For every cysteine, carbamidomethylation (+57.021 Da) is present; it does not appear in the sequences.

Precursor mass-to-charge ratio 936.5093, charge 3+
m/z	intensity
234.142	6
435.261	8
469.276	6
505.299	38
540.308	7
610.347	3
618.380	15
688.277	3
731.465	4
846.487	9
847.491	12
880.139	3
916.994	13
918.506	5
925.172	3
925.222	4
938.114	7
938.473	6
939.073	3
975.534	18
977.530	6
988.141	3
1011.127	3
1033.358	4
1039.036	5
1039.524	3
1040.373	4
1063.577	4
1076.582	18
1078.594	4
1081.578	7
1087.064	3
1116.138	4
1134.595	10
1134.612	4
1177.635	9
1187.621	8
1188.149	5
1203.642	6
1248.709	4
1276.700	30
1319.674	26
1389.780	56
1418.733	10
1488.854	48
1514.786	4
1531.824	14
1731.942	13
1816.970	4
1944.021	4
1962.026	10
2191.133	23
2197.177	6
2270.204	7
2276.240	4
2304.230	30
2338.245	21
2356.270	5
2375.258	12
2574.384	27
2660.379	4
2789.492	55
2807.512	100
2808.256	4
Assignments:
y2+ +SK	234.142
y4+ +AK(+72.02)	505.299
y5+ +L	618.380
y6+ +I	731.465
y7+ +D	846.487
y8+ +E	975.534
y9+ +T	1076.582
y11+ +DQ	1319.674
y12+ +V	1418.733
y13+ +L	1531.824
y19++	1063.577
y20+ +A	2197.177
y21++ +A	1134.612
b5+	469.276
b6+ +A	540.308
b11+	977.530
b13+ +TV	1177.635
b14+ +V	1276.700
b15+ +L	1389.780
b16+ +V	1488.854
b18+ +DQ	1731.942
b19++ +T	916.994
b20+ +E	1962.026
b21++ +D	1039.036
b24++ +ILA	1187.621
b25+ +K(+72.02)	2574.384
y13-NH3+	1514.786
b20-H2O+	1944.021
b22-NH3++	1087.064
b24-H2O+	2356.270
a14+	1248.709
precursor+	2807.512
Interpretation: GIAQVAAATGHTVVLVDQTEDILAK(+72.02)SK
Probability correct: 90%
Alternatives: none
PTMs: lactylation on K25
Chemical formula: C122H207N33O42
Theoretical neutral mass: 2806.5076 Da
Error: -0.6 ppm
Source protein: Hydroxyacyl-coenzyme A dehydrogenase, mitochondrial (Hadh, Q61425)
Termini: one end was not made by the enzyme
Stretches of unproven order: G1-V5, T9-H11, T12-V13, D17-Q18, S26-K27

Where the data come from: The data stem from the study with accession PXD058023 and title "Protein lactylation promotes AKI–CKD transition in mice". Species: Mus musculus. Sample details: material: kidney. The proteins had been digested by trypsin. Data were collected on timsTOF Pro. Fragments with a clear isotope pattern were recalculated as singly charged ions.